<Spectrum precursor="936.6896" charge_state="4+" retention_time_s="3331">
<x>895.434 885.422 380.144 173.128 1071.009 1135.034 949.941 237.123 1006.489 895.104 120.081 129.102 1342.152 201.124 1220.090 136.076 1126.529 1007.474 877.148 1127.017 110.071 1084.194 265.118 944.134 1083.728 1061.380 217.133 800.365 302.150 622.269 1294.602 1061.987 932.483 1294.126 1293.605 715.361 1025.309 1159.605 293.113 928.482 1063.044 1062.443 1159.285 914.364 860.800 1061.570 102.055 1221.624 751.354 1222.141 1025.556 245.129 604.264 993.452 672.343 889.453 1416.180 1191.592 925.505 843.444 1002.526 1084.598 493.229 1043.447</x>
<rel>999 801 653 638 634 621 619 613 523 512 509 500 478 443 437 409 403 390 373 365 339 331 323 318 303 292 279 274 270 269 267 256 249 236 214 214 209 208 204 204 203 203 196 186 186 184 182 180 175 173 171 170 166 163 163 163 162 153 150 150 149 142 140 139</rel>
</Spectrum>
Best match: TYDLEYEFPFGIQELEGIAYRTDYDLSCHQK, firm, 99%
Modified residues: none | Precursor error: +4.2 ppm | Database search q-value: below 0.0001 | Source protein: glycine--tRNA ligase (Amuc_1774, B2UMN6) | Taxon: Akkermansia muciniphila | Neutral mass: 3742.729 Da | Stretches of unproven order: T1-Y2, Y6-E7, G17-I18, A19-D23, Y24-D25, L26-K31
Peak labels:
y23³⁺ isotope 895.43
y15²⁺ 885.42
b3 380.14
int(LS-CO) 173.13
y18²⁺ 1071.01
y19²⁺ 1135.03
y16²⁺ 949.94
a2 237.12
y17²⁺ 1006.49
y23³⁺ 895.10
F immonium 120.08
y1-H2O 129.10
y23²⁺ 1342.15
int(LS) 201.12
y21²⁺ 1220.09
Y immonium 136.08
y19-NH3²⁺ 1126.53
H immonium 110.07
b2 265.12
y24³⁺ 944.13
int(FP-CO) 217.13
y13²⁺ 800.37
int(PFG) 302.15
b5 622.27
y18-H2O²⁺ 1061.99
y22²⁺ 1293.61
y6 715.36
int(EY) 293.11
E immonium 102.06
int(FP) 245.13
b5-H2O 604.26
y8 993.45
int(PFGIQE) 672.34
y20²⁺ 1191.59
b4 493.23
b8-H2O 1043.45

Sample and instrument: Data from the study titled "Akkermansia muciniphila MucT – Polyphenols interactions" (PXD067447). Organism(s): Akkermansia muciniphila ATCC BAA-835. Recorded for this sample: strain: MucT (ATCC BAA-835); material: cells; medium: basal medium; treatment: vehicle control; time: 12 h. The protein sample was treated with trypsin for digestion. Peptides were fragmented with HCD and the spectra were recorded on Orbitrap Exploris 480.